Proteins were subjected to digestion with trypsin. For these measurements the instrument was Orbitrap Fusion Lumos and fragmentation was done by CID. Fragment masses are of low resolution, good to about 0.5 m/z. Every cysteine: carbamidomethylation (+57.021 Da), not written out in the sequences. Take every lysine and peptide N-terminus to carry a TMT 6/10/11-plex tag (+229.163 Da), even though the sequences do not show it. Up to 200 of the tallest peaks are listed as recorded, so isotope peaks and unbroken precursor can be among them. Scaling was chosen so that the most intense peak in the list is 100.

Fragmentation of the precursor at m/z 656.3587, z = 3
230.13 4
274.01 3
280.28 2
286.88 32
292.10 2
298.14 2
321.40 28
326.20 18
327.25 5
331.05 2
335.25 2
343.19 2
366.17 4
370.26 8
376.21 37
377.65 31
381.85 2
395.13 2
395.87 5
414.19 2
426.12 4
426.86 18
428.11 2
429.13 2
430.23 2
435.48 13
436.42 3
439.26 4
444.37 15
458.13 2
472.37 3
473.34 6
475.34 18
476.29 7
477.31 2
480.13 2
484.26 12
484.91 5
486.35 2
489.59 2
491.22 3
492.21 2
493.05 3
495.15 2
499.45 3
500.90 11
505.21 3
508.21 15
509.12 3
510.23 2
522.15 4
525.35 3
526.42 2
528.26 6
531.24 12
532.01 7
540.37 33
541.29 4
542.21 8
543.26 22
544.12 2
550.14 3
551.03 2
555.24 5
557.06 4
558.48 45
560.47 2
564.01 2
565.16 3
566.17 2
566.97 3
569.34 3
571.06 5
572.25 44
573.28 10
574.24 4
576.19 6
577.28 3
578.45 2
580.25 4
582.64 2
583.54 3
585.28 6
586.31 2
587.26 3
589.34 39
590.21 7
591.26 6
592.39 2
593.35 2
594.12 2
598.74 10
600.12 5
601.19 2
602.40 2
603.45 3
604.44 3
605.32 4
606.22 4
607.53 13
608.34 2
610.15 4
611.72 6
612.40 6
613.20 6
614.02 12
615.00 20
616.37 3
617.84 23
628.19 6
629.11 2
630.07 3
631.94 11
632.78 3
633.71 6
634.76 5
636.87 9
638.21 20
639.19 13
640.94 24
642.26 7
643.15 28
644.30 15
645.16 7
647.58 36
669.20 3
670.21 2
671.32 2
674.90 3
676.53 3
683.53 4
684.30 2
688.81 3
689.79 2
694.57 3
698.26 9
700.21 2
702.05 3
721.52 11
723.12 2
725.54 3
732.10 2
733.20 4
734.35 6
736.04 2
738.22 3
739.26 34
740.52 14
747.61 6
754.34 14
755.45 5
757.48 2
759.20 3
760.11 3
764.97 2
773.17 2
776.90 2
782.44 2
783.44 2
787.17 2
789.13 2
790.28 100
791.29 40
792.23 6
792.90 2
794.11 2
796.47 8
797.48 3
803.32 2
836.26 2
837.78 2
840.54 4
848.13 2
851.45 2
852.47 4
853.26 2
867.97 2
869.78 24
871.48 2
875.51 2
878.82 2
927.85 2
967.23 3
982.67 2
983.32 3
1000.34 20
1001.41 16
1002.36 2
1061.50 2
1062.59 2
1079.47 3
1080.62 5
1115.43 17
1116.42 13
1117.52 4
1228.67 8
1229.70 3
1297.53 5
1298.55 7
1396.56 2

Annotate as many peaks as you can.
376.21,y1 +K
572.25,y3 +PV
286.88,y3(2+)
739.26,y4 +S(ph)
426.86,y5(2+) +L
484.26,y6(2+) +D
589.34,y8(2+) +PL
343.19,b1 +L
414.19,b2 +A
528.26,b3 +N
643.15,b4 +D
790.28,b5 +F
444.37,b6(2+) +P
1000.34,b7 +L
500.90,b7(2+)
1115.43,b8 +D
558.48,b8(2+)
1228.67,b9 +L
615.00,b9(2+)
754.34,y5-H3PO4
377.65,y5-H3PO4(2+)
1297.53,b10-H3PO4
475.34,y2 or y6-H2O(2+)
540.37,y8-H3PO4(2+) or y7(2+)
698.26,b10(2+) or b11-H3PO4(2+)
573.28,y3 13C
644.30,b4 13C
755.45,y5-H3PO4 13C
791.29,b5 13C
1001.41,b7 13C
1116.42,b8 13C
1229.70,b9 13C

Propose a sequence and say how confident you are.
LANDFPLDLS(ph)PVK, near certain

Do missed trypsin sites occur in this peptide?
The peptide contains none.

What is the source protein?
Zinc finger protein 462 (ZNF462, Q96JM2), residues 679 to 691.

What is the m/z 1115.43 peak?
The m/z 1115.43 peak is b8, meaning the first 8 residues (LANDFPLD), charge 1+.